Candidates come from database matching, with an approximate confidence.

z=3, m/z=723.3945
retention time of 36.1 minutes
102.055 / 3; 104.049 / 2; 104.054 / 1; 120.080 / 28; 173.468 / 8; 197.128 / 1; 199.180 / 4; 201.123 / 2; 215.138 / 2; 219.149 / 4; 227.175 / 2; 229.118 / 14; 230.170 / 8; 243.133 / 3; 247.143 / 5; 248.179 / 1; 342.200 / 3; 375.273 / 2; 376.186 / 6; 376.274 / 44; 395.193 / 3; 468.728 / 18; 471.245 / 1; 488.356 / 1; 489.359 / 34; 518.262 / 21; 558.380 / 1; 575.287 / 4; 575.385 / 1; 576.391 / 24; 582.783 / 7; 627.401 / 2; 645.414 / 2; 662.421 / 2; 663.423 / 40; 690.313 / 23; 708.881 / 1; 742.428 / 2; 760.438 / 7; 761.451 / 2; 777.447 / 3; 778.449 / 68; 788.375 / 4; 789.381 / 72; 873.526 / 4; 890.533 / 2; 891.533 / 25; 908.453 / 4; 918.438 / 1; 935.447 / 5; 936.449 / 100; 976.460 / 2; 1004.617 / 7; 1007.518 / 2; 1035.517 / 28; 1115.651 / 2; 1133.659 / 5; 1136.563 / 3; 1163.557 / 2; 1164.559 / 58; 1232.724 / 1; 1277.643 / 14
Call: [TMT6plex]-TEDDVFVELIDSSLK[TMT6plex]
Confidence: near certain, 99%
Molecular formula: C91[13C]8H160N18[15N]2O33
Theoretical neutral mass: 2167.1666 Da
Precursor error: -2.3 ppm
Share of listed intensity explained: 87%
Backbone bonds with an ion: 12 of 14
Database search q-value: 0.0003
Protein's organism: Chaetomium thermophilum
Measured neutral mass: 2167.162 Da
Explained peaks: imm. E at 102.055; imm. F at 120.080; internal LI-CO at 199.180; internal SL at 201.123; internal EL-CO at 215.138; internal VF-CO at 219.149; internal LI at 227.175; internal VE at 229.118; tag ion at 230.170; internal EL at 243.133; internal VF at 247.143; internal VEL at 342.200; internal FVE at 376.186; y1 at 376.274; internal ELID at 471.245; y2 at 489.359; y3-H2O at 558.380; b3 at 575.287; y3 at 576.391; y4-H2O at 645.414; y4 at 663.423; b4 at 690.313; y5-H2O at 760.438; y5 at 778.449; b5 at 789.381; y6-H2O at 873.526; y6 at 891.533; a6 at 908.453; b6-H2O at 918.438; b6 at 936.449; y7 at 1004.617; a7 at 1007.518; b7 at 1035.517; y8-H2O at 1115.651; y8 at 1133.659; a8 at 1136.563; b8 at 1164.559; y9 at 1232.724; b9 at 1277.643

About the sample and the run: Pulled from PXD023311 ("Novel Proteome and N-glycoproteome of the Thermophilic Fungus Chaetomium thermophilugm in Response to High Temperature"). The origin of the sample is Thermochaetoides thermophila. The sample: strain: CGMCC 3.17990; material: mycelium; medium: CCM medium; time: 3 days growth; temperature: 30, 50 and 55 °C mixed in one TMT set; fraction: 6. Cleaved with trypsin. Tandem mass spectra were obtained on Q Exactive Plus by means of HCD fragmentation.